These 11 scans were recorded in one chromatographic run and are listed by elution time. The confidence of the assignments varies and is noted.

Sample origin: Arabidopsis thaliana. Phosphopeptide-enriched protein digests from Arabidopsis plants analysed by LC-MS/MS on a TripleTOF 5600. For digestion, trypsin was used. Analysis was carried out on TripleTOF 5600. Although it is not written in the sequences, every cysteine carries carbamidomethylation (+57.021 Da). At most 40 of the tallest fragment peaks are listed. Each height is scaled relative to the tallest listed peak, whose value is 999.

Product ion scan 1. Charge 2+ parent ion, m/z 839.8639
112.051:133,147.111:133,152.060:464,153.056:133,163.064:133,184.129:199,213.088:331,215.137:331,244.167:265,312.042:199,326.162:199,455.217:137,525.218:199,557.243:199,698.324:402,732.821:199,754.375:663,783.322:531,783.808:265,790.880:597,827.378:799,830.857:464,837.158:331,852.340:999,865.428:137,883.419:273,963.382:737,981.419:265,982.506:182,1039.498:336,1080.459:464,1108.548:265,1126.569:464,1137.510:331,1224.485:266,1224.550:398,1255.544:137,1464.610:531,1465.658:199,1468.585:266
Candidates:
- LPDESGVEPTENS[+79.9663]PK 90%
- LPDESGVEPT[+79.9663]ENSPK 5%
Same sequence; the site is what is uncertain.
Interpreted peaks (top candidate):
y1 147.111
internal PD 213.088
y2 244.167
b4 455.217
b7 698.324
y7-H3PO4 754.375
y14 2+ 783.322
prec-H3PO4 2+ 790.880
b8 827.378
prec-H2O 2+ 830.857
y7 852.340
y8-H3PO4 883.419
y8-H2O 963.382
y10-H3PO4 1039.498
y9 1080.459
y13 1468.585

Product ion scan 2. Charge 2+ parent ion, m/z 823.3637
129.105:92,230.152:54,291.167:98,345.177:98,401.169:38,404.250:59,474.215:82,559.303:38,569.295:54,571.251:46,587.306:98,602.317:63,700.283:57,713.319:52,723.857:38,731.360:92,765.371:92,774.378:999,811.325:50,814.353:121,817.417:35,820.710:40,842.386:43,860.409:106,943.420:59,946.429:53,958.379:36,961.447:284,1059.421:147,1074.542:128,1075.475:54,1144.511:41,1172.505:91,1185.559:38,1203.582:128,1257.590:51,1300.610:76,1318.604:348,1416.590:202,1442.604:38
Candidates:
- TKDELTEEES[+79.9663]LSGK 99%
Interpreted peaks:
b2 230.152
y3 291.167
b3 345.177
y4 404.250
b4 474.215
b5-H2O 569.295
y5 571.251
b5 587.306
y6-H3PO4 602.317
y6 700.283
y13-H3PO4 2+ 723.857
y7-H3PO4 731.360
prec-H3PO4 2+ 774.378
y7-H2O 811.325
prec-H2O 2+ 814.353
y8-H3PO4 860.409
b8 946.429
y8 958.379
y9-H3PO4 961.447
y9 1059.421
y10-H3PO4 1074.542
b9 1075.475
b10-H3PO4 1144.511
y10 1172.505
y11-H3PO4 1203.582
b11-H3PO4 1257.590
y12-H3PO4 1318.604
y12 1416.590
b12 1442.604

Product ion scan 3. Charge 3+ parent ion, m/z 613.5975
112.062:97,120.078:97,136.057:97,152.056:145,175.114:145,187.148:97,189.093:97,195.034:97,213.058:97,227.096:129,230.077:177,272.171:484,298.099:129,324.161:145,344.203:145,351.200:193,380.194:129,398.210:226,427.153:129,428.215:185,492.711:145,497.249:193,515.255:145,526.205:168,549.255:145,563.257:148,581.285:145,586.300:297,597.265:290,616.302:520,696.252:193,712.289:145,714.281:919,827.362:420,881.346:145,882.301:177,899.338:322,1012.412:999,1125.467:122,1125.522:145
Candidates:
- DNSVCHEGIITSSS[+79.9663]PR 75%
- DNSVCHEGIITSS[+79.9663]SPR 15%
Same sequence; the site is what is uncertain.
Interpreted peaks (top candidate):
b2 230.077
y2 272.171
internal CH 298.099
y5-H3PO4 515.255
y4 526.205
b10 2+ 563.257
y6-H3PO4 616.302
b6-NH3 696.252
y6 714.281
y7 827.362
b8-NH3 882.301
b8 899.338
b9 1012.412
b10 1125.522

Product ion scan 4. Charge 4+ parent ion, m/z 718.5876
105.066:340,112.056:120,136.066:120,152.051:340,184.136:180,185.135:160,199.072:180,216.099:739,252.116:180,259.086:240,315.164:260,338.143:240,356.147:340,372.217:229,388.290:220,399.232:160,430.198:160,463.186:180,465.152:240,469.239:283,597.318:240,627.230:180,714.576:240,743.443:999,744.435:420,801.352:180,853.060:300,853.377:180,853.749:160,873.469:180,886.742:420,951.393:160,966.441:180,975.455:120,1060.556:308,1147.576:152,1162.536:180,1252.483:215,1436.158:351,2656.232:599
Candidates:
- SQVDGSTEQS[+79.9663]PKLESASSTEPEELKK 55%
- SQVDGSTEQSPKLES[+79.9663]ASSTEPEELKK 15%
- SQVDGS[+79.9663]TEQSPKLESASSTEPEELKK 10%
- SQVDGST[+79.9663]EQSPKLESASSTEPEELKK 5%
Same sequence; the site is what is uncertain.
Interpreted peaks (top candidate):
b2-NH3 199.072
b2 216.099
b3 315.164
internal EPE 356.147
y6 2+ 372.217
y3 388.290
b4 430.198
y6 743.443
y23 3+ 853.060
y9 1060.556
y10 1147.576
prec 2+ 1436.158
y24 2656.232

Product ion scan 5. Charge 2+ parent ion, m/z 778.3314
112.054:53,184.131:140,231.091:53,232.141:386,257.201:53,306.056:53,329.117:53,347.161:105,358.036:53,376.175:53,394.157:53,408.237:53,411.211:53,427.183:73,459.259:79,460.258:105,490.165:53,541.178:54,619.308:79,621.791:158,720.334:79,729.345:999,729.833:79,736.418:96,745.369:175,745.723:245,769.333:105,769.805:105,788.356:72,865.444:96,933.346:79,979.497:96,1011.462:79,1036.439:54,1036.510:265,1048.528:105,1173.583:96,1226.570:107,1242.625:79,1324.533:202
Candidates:
- SQS[+79.9663]HGNELYLDGR 75%
- S[+79.9663]QSHGNELYLDGR 20%
Same sequence; the site is what is uncertain.
Interpreted peaks (top candidate):
y2 232.141
y3 347.161
y4 460.258
y11-H3PO4 2+ 621.791
prec-H3PO4 2+ 729.345
prec-H2O 2+ 769.333
prec-NH3 2+ 769.805
y7 865.444
b8 933.346
y8 979.497
y9 1036.510
y10 1173.583
b11 1324.533

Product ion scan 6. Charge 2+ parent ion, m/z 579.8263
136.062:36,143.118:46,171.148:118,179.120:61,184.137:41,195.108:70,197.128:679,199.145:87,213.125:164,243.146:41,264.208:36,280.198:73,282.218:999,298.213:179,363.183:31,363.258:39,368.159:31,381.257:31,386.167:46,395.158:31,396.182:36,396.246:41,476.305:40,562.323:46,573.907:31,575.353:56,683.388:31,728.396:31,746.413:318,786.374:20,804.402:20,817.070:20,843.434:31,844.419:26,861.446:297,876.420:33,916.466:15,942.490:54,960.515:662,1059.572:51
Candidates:
- VVVDGNVITSR 99%
Interpreted peaks:
a2 171.148
b2 199.145
b3 298.213
internal VDGN 386.167
y5 575.353
y7 746.413
y8-H2O 843.434
y8-NH3 844.419
y8 861.446
y9-H2O 942.490
y9 960.515
y10 1059.572

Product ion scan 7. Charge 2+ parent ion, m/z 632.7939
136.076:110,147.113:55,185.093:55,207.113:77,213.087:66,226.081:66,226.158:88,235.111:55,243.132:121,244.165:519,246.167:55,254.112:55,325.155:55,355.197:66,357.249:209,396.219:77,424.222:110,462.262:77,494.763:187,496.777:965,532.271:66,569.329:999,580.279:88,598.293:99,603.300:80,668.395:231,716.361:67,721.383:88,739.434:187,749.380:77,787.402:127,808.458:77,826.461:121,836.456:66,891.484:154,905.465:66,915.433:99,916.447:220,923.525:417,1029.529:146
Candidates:
- SSS[+79.9663]PSAVPDLPK 85%
- SS[+79.9663]SPSAVPDLPK 5%
- S[+79.9663]SSPSAVPDLPK 5%
Same sequence; the site is what is uncertain.
Interpreted peaks (top candidate):
y1 147.113
internal PS 185.093
internal PD 213.087
y2 244.165
internal PSAV 355.197
y3 357.249
y9 2+ 462.262
y10-H3PO4 2+ 496.777
y5 569.329
y11-H2O 2+ 580.279
y6 668.395
y7 739.434
y8-H2O 808.458
y8 826.461
y9 923.525

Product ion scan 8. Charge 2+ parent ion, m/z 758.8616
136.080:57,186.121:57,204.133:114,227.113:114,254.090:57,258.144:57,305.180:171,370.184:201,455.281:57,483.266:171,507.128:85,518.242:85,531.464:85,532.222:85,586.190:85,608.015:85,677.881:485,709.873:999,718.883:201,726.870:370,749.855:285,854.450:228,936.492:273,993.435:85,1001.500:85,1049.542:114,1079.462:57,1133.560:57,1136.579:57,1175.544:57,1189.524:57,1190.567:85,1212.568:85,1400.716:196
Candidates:
- SRGS[+79.9663]LGSLNM[+15.9949]ITGK 60%
- S[+79.9663]RGSLGSLNM[+15.9949]ITGK 30%
Same sequence; the site is what is uncertain.
Interpreted peaks (top candidate):
y2 204.133
b2-NH3 227.113
internal LGS 258.144
y3 305.180
b4-H3PO4 370.184
b5-H3PO4 483.266
prec-H3PO4 2+ 709.873
prec-H2O 2+ 749.855
b9-H3PO4 854.450
y9 936.492
b10-H3PO4 1001.500
b11 1212.568

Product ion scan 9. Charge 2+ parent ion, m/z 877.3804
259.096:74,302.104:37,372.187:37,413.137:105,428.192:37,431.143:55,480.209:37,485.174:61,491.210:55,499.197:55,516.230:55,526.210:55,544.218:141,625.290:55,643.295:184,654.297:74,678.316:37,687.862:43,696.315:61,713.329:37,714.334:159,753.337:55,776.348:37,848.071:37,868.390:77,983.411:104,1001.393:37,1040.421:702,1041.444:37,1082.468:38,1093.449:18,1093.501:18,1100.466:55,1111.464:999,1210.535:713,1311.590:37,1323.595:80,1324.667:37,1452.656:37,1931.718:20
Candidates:
- NGEEIVAGDDVYGGSDR as its M+1 isotope 90%
Interpreted peaks:
b4-NH3 413.137
b5-NH3 526.210
b6-NH3 625.290
y6 654.297
b7-NH3 696.315
b8-NH3 753.337
y8 868.390
y9 983.411
y10 1040.421
b11-NH3 1082.468
y11-H2O 1093.449
y11 1111.464
y12 1210.535
y13 1323.595
y14 1452.656

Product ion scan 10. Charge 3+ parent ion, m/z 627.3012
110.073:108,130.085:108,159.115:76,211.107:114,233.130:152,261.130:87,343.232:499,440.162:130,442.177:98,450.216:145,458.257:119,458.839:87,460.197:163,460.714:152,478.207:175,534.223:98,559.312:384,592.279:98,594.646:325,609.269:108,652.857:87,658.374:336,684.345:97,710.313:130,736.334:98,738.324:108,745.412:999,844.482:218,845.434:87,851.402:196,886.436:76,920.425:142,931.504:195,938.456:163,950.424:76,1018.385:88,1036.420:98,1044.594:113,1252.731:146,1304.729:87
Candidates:
- S[+79.9663]PSSHPYLSVSVTDPVK 85%
- SPS[+79.9663]SHPYLSVSVTDPVK 10%
- SPSS[+79.9663]HPYLSVSVTDPVK 5%
Same sequence; the site is what is uncertain.
Interpreted peaks (top candidate):
imm. H 110.073
y1-NH3 130.085
y3 343.232
y4 458.257
b5-H3PO4 478.207
y5 559.312
prec-H3PO4 3+ 594.646
y12 2+ 652.857
y6 658.374
b7-H3PO4 738.324
y7 745.412
y8 844.482
b8-H3PO4 851.402
y9 931.504
b9-H2O 1018.385
b9 1036.420
y10 1044.594
y12 1304.729

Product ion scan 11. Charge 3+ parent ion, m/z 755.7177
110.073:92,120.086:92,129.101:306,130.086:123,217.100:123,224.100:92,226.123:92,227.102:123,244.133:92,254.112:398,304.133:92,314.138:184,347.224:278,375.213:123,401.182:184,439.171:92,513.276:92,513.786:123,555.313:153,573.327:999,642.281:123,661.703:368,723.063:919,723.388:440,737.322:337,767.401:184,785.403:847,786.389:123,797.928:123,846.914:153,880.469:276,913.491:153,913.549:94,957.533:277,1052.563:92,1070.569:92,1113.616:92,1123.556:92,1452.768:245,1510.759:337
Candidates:
- S[+79.9663]PSFSVKPELSIKPDPESLK 70%
- SPS[+79.9663]FSVKPELSIKPDPESLK 20%
Same sequence; the site is what is uncertain.
Interpreted peaks (top candidate):
y1-H2O 129.101
y1-NH3 130.086
internal PE 227.102
b3-H3PO4 254.112
y3 347.224
b4-H3PO4 401.182
y9 2+ 513.786
y5-H2O 555.313
y5 573.327
prec-H3PO4 3+ 723.063
y7-H2O 767.401
y7 785.403
b15-H3PO4 2+ 797.928
b15 2+ 846.914
y8 913.491
y17 2+ 957.533
y10 1113.616
y13 1452.768